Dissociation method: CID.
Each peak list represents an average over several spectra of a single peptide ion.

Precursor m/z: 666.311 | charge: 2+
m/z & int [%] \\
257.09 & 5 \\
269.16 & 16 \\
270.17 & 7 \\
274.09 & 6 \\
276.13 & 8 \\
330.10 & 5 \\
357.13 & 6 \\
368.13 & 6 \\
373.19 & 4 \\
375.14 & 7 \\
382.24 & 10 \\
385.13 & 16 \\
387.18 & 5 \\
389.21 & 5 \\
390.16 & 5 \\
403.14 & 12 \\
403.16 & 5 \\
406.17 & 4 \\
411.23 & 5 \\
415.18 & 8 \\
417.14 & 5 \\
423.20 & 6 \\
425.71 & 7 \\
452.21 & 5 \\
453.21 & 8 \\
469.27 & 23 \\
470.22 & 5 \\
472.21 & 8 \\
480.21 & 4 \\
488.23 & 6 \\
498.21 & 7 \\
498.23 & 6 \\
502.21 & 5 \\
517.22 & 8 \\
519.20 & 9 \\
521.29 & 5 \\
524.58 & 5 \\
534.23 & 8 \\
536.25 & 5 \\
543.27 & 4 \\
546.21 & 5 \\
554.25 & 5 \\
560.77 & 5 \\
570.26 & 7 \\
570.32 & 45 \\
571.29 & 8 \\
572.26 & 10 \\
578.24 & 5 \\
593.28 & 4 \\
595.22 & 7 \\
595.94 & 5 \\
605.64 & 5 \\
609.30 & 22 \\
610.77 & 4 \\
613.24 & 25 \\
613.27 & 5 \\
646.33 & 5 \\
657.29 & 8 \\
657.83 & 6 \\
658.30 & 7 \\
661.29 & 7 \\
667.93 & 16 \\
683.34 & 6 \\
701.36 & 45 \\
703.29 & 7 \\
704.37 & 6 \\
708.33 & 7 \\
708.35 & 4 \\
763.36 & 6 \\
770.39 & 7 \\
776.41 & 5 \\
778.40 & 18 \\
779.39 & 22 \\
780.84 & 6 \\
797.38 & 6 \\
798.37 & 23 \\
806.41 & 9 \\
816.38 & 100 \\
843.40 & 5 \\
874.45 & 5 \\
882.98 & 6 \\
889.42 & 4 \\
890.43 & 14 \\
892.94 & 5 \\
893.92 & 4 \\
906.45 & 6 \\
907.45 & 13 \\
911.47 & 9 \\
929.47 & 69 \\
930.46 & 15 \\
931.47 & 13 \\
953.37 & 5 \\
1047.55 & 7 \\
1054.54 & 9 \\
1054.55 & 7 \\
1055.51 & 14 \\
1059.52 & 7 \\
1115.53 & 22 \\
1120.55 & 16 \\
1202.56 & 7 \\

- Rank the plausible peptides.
  ESGELDMTSLHI (prob. 0.99)

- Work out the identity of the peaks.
  269.16: y2, 382.24: y3, 469.27: y4, 570.32: y5, 701.36: y6, 816.38: y7, 929.47: y8, 1115.53: y10, 1202.56: y11, 403.14: b4, 683.34: y6-18, 798.37: y7-18, 911.47: y8-18, 385.13: b4-18, 498.21: b5-18, 613.24: b6-18, 375.14: a4, 657.29: precursor-18(2+), 387.18: SGEL internal, 415.18: GELD internal, 930.46: y8+i, 931.47: y8+2i

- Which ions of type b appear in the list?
  b4.

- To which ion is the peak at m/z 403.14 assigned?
  The identity of the m/z 403.14 peak is b4: the first 4 residues (ESGE), charge 1+.